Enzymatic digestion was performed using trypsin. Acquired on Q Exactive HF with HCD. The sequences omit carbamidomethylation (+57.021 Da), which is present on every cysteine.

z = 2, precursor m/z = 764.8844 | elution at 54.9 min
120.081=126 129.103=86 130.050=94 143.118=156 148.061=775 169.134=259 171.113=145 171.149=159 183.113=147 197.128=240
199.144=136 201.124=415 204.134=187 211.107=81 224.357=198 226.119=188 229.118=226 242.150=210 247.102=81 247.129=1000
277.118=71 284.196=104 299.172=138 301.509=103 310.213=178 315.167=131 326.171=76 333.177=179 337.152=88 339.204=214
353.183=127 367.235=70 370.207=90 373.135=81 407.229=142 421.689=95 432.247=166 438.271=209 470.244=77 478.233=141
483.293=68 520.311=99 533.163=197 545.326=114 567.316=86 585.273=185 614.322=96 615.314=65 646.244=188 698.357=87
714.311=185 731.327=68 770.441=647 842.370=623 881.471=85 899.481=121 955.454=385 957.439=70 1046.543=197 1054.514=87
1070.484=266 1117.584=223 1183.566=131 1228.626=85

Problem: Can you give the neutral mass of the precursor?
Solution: In daltons, 1527.754, from (m/z − 1.00728) × 2.

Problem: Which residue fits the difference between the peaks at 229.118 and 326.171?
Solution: The residue mass of proline (P) is 97.053, which matches the gap of 97.053.

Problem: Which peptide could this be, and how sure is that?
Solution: EVPVICDEQLVVE [0.99]

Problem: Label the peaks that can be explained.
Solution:
- 130.050: y1-H2O
- 148.061: y1
- 201.124: a2
- 211.107: b2-H2O
- 229.118: b2
- 247.129: y2
- 310.213: int. PVI
- 326.171: b3
- 373.135: int. DEQ
- 407.229: b4-H2O
- 470.244: int. PVIC
- 520.311: b5-H2O
- 533.163: int. CDEQ
- 585.273: int. PVICD
- 698.357: b6
- 714.311: int. PVICDE
- 1070.484: b9
- 1183.566: b10

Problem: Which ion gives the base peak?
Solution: m/z 247.129 is due to y2, that is, the last 2 residues (VE), charge 1+.

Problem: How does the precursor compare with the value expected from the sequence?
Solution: That is an error of +3.4 ppm, since the calculated m/z is 764.8818.

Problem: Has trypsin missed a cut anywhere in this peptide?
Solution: It has none.

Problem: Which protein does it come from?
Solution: Small ribosomal subunit protein uS4 (rpsD, A0ABY6I291), residues 188 to 200.